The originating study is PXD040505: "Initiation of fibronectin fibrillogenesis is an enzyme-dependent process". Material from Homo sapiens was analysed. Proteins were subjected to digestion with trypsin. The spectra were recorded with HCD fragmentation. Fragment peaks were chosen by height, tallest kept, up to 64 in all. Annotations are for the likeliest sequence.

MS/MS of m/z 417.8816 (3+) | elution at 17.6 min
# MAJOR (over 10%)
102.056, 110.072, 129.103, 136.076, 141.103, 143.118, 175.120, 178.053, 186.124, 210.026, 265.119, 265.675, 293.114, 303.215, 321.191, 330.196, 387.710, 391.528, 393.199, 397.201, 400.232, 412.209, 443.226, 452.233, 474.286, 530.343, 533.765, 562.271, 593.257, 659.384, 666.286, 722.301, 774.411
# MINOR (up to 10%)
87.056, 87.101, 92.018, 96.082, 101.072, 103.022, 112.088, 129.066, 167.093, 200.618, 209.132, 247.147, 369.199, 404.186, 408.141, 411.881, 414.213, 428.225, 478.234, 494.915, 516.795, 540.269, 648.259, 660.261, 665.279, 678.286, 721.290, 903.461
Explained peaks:
175.120 → y1 +R
303.215 → y2 +K
209.132 → y3++ +N
530.343 → y4 +I
265.675 → y4++
659.384 → y5 +E
330.196 → y5++
774.411 → y6 +D
387.710 → y6++
903.461 → y7 +E
452.233 → y7++
533.765 → y8++ +Y
478.234 → b3 +K[+57.0215]YE
593.257 → b4 +D
722.301 → b5 +E
400.232 → y3-NH3
200.618 → y3-NH3++
443.226 → y7-H2O++
321.191 → a2
411.881 → p-H2O+++
412.209 → p-NH3+++
265.119 → internal YE-CO
293.114 → internal YE
408.141 → internal YED
87.056 → N immonium
102.056 → E immonium
112.088 → R-NH3 immonium
136.076 → Y immonium
Top hit: K[+57.0215]YEDEINKR (confidence 0.50) or [+57.0215]-KYEDEINKR (confidence 0.35)
These differ only in where the modification sits.
Neutral mass: 1250.623 Da